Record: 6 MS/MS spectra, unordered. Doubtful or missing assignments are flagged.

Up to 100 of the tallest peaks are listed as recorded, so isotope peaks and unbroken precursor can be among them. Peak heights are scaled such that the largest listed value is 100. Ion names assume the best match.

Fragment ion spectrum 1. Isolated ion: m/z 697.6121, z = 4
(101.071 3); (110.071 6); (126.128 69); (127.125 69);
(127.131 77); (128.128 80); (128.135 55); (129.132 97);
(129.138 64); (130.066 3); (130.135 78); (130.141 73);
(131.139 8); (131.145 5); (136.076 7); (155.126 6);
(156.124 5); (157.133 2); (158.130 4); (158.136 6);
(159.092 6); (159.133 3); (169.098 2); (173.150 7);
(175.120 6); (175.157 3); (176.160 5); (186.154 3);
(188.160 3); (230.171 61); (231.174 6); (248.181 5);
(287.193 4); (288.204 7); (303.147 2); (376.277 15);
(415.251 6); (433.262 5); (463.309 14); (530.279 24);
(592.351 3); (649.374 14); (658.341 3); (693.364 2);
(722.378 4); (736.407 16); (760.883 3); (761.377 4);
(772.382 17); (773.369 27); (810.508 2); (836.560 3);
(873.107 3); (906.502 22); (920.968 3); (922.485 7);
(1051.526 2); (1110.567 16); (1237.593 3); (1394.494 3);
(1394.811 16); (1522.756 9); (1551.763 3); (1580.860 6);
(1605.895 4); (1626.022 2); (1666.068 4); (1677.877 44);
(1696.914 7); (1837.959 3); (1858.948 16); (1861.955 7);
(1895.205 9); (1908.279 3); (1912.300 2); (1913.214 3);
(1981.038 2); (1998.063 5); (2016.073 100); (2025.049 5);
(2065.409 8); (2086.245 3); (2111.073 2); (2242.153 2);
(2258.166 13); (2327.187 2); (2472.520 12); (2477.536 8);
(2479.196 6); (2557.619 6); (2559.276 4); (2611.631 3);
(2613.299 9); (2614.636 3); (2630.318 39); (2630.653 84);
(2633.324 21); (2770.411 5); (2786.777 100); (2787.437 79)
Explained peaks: imm. Q (101.07); reporter (126.13); reporter (127.13); reporter (127.13); reporter (128.13); reporter (128.14); reporter (129.13); reporter (129.14); reporter (130.14); reporter (130.14); reporter (131.14); reporter (131.15); imm. Y (136.08); imm. W (159.09); whole tag (230.17); whole tag isotope (231.17); b1 (287.19); y1 (376.28); b2 (415.25); y2 (463.31); b3 (530.28); y3 (592.35); y4 (649.37); b4 (658.34); prec-NH3^4+ (693.36); y5 (736.41); b5 (773.37); y6 (922.49); y8 (1110.57); b11 (1677.88); y14-NH3 (1998.06); y16 (2258.17); prec (2787.44)
Possible identities:
- [+229.1629]-GQN[+0.9840]QDYRGGK[+229.1629]NSTWSGESK[+229.1629]: confident
Elemental formula: C110[13C]12H190N31[15N]3O40

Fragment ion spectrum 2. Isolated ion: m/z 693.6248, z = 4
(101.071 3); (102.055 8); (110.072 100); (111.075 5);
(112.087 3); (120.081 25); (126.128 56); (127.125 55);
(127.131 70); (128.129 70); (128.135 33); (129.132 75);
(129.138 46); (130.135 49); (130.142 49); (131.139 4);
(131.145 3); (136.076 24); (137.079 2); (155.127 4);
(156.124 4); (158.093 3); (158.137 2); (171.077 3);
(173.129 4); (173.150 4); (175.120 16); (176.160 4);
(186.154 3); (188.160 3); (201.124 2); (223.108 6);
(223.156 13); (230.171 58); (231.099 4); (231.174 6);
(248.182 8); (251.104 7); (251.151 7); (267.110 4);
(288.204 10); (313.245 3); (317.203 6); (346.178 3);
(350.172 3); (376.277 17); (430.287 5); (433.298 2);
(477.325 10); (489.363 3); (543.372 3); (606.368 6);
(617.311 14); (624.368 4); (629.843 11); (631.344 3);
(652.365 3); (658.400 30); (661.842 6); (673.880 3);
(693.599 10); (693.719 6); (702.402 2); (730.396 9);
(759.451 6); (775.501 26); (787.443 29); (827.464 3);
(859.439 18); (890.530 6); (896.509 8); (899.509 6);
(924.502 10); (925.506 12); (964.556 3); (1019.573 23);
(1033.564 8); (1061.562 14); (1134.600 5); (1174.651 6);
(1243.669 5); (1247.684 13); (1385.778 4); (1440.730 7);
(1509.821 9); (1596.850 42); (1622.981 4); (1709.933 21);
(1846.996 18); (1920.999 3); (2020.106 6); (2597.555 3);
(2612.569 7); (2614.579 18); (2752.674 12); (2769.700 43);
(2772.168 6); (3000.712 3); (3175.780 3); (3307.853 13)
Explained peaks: imm. E (102.06); imm. H (110.07); imm. H isotope (111.08); imm. R-NH3 (112.09); reporter (126.13); reporter (127.13); reporter (127.13); reporter (128.13); reporter (128.14); reporter (129.13); reporter (129.14); reporter (130.14); reporter (130.14); reporter (131.14); reporter (131.15); imm. Y (136.08); imm. Y isotope (137.08); y1-NH3 (158.09); IS-CO internal (173.13); y1 (175.12); IS internal (201.12); SY-CO internal (223.11); HI-CO internal (223.16); whole tag (230.17); whole tag isotope (231.17); SY internal (251.10); HI internal (251.15); EH internal (267.11); b1 (317.20); SYV internal (350.17); b2 (430.29); b3 (543.37); b9^2+ (631.34); b4 (658.40); y10^2+ (673.88); a5 (759.45); y5 (775.50); b5 (787.44); y6 (890.53); a6 (896.51); b6 (924.50); b6 isotope (925.51); y7 (1019.57); a7 (1033.56); b7 (1061.56); y8 (1134.60); b8 (1174.65); b9-H2O (1243.67); y9 (1247.68); y11 (1509.82); y12 (1596.85); y13 (1709.93); y14 (1847.00)
Possible identities:
- [+229.1629]-SLLDEHHISYVIDEDVK[+229.1629]SGR via the M+1 peak: confident
Elemental formula: C116[13C]8H198N30[15N]2O39

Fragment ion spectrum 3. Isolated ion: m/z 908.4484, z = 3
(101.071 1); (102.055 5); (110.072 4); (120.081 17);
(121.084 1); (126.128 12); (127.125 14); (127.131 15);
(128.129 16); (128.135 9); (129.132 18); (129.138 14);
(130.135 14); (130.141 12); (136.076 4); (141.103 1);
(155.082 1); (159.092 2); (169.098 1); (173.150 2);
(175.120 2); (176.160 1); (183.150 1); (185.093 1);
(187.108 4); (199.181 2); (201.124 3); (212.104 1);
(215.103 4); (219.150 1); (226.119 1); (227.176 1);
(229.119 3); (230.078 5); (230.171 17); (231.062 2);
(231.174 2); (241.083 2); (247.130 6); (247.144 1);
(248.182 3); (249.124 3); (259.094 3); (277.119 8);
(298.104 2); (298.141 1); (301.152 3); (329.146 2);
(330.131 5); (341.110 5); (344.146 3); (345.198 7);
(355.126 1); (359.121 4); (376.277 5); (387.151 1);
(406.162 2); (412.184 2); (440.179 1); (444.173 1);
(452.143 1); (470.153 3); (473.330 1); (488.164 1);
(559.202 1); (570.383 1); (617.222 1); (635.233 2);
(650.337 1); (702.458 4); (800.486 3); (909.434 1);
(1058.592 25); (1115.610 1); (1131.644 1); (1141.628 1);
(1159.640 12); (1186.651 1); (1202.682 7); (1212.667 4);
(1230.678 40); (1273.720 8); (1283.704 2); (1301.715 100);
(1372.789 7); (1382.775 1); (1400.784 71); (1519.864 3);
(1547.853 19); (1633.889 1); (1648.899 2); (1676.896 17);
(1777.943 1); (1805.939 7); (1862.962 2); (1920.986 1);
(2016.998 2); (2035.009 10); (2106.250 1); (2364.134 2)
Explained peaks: imm. E (102.06); imm. F (120.08); imm. F isotope (121.08); reporter (126.13); reporter (127.13); reporter (127.13); reporter (128.13); reporter (128.14); reporter (129.13); reporter (129.14); reporter (130.14); reporter (130.14); PS internal (185.09); DV-CO internal (187.11); LL-CO internal (199.18); DV internal (215.10); VF-CO internal (219.15); LL internal (227.18); y2-H2O (229.12); GGD internal (230.08); whole tag (230.17); DD internal (231.06); whole tag isotope (231.17); EE-H2O internal (241.08); y2 (247.13); VF internal (247.14); FE-CO internal (249.12); EE internal (259.09); FE internal (277.12); GGDV internal (329.15); DVD internal (330.13); DDL internal (344.15); b1 (345.20); EGGD internal (359.12); GDVD internal (387.15); FEE internal (406.16); b2 (702.46); b6 (1058.59); a7 (1131.64); b7-H2O (1141.63); b7 (1159.64); a8 (1202.68); b8-H2O (1212.67); b8 (1230.68); a9 (1273.72); b9-H2O (1283.70); b9 (1301.72); a10 (1372.79); b10-H2O (1382.78); b10 (1400.78); a11 (1519.86); b11 (1547.85); a12 (1648.90); b12 (1676.90); a13 (1777.94); b13 (1805.94); b14 (1862.96); b16-H2O (2017.00); b16 (2035.01); b19 (2364.13)
Possible identities:
- [+229.1629]-DK[+229.1629]PSGDTAAVFEEGGDVDDLLD: confident
Elemental formula: C111[13C]8H185N25[15N]2O45
Specificity: one end was not made by the enzyme

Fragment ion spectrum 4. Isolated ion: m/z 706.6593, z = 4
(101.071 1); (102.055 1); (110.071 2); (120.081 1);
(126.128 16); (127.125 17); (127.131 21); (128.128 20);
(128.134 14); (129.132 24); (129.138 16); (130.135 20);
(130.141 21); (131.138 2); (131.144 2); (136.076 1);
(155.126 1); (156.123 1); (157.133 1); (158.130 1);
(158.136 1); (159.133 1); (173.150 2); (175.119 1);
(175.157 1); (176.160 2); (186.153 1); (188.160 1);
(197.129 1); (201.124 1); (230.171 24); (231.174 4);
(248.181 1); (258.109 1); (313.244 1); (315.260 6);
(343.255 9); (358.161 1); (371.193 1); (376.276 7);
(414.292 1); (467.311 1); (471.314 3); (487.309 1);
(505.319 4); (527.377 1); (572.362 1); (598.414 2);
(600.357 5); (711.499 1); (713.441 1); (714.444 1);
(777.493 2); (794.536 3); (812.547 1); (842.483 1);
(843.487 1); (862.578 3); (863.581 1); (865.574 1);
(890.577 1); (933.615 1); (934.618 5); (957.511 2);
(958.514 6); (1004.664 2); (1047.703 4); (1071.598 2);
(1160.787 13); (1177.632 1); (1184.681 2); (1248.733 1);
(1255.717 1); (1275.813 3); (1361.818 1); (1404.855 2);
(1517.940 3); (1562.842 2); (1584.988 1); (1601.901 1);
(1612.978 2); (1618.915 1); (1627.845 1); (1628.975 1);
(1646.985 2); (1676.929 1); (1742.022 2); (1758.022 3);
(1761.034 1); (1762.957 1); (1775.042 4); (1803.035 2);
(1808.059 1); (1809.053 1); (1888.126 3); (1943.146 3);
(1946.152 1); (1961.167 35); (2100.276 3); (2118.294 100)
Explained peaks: reporter (126.13); reporter (127.13); reporter (127.13); reporter (128.13); reporter (128.13); reporter (129.13); reporter (129.14); reporter (130.14); reporter (130.14); reporter (131.14); reporter (131.14); y1 (175.12); whole tag (230.17); whole tag isotope (231.17); a1 (315.26); b1 (343.26); b2 (414.29); b3 (527.38); b4 (598.41); b5 (711.50); b6-H2O (794.54); b6 (812.55); b7-H2O (865.57); y13-CH4SO (1177.63); y17-CH4SO (1562.84); y19-CH4SO (1762.96); b18-NH3 (1943.15)
Possible identities:
- [+229.1629]-IALALTAISLGTARPPPSM[+15.9949]SAAGLAAR via the M+1 peak: tentative

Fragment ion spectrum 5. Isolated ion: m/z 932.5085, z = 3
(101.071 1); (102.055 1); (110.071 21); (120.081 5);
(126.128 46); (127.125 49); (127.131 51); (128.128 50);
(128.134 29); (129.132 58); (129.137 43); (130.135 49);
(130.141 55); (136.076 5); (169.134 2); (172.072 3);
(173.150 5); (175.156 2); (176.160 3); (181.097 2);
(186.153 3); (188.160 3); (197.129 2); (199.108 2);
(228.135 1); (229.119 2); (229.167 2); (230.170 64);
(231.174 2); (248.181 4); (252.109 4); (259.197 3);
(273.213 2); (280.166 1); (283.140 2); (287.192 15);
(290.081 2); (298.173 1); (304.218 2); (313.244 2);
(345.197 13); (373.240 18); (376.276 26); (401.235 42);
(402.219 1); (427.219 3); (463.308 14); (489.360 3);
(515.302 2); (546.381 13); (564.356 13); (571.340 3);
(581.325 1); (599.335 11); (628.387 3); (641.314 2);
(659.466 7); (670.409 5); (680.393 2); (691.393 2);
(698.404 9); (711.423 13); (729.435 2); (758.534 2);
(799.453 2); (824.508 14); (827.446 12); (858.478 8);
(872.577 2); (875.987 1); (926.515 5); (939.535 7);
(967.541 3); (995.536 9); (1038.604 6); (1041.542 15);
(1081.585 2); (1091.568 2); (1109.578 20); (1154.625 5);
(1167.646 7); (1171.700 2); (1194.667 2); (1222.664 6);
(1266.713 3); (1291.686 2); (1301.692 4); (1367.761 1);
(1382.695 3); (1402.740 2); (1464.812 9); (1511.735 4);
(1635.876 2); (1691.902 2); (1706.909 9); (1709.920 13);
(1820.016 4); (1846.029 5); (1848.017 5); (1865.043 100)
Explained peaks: imm. Q (101.07); imm. E (102.06); imm. H (110.07); reporter (126.13); reporter (127.13); reporter (127.13); reporter (128.13); reporter (128.13); reporter (129.13); reporter (129.14); reporter (130.14); reporter (130.14); whole tag (230.17); whole tag isotope (231.17); b1 (345.20); y1 (376.28); b2 (402.22); y2 (489.36); b3 (515.30); y3 (546.38); b4 (628.39); y4 (659.47); b5-H2O (711.42); b5 (729.44); y5 (758.53); b6 (858.48); y6 (872.58); a7 (967.54); b7 (995.54); a8 (1081.59); b8-H2O (1091.57); b8 (1109.58); y9 (1171.70); a9 (1194.67); b9 (1222.66); b10 (1382.70); b11 (1511.74)
Possible identities:
- [+229.1629]-N[+0.9840]GLLTEHNIC[+57.0215]EINGQNVIGLK[+229.1629]: confident
Elemental formula: C115[13C]8H205N31[15N]2O38S

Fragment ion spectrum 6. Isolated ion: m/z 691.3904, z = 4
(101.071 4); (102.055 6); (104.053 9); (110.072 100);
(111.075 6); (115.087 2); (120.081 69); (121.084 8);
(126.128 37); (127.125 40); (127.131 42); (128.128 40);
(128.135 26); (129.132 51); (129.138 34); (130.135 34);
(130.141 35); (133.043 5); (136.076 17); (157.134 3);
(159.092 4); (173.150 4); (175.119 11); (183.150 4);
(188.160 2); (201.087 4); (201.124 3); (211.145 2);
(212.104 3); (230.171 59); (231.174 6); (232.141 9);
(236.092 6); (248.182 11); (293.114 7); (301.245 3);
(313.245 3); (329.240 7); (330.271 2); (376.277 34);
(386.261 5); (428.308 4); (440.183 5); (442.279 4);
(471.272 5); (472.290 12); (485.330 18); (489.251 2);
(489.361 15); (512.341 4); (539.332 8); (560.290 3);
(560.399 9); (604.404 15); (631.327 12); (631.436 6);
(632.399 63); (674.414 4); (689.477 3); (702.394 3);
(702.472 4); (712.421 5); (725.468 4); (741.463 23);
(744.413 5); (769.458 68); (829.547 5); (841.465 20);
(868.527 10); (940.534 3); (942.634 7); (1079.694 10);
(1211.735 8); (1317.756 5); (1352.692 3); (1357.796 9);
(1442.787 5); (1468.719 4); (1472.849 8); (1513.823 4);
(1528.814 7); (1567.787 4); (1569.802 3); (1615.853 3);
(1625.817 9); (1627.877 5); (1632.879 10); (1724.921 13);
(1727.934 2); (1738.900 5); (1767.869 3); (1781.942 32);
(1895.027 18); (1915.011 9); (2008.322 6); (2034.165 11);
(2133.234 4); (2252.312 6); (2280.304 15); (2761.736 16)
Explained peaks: imm. Q (101.07); imm. H (110.07); imm. H isotope (111.08); imm. F (120.08); imm. F isotope (121.08); reporter (126.13); reporter (127.13); reporter (127.13); reporter (128.13); reporter (128.14); reporter (129.13); reporter (129.14); reporter (130.14); reporter (130.14); VT internal (201.12); PN internal (212.10); whole tag (230.17); whole tag isotope (231.17); a1 (301.25); b1 (329.24); y1 (376.28); b2 (428.31); b3 (485.33); y2 (489.36); y3 (560.40); a4 (604.40); y4 (631.44); b4 (632.40); y5 (702.47); a5 (741.46); b5 (769.46); b6 (868.53); y12 (1442.79); y13 (1513.82); b13 (1528.81); b14 (1627.88); y15 (1724.92); y16 (1781.94); y17 (1895.03)
Possible identities:
- [+229.1629]-VVGFHVLGPNAGEVTQGFAAALK[+229.1629] with a sodium ion in place of a proton (+21.982 Da) (unlocalised): fairly confident

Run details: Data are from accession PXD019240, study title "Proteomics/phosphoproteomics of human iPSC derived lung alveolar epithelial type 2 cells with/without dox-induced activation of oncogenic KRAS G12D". Sampled organism(s): Homo sapiens. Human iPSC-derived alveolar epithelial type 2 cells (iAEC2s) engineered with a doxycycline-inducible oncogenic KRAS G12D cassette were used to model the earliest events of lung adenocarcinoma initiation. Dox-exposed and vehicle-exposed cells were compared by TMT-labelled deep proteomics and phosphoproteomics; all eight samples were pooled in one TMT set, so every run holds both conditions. Proteins were proteolysed with trypsin. Measured on Q Exactive HF-X. The software merged each recognised isotope cluster into one peak at charge 1.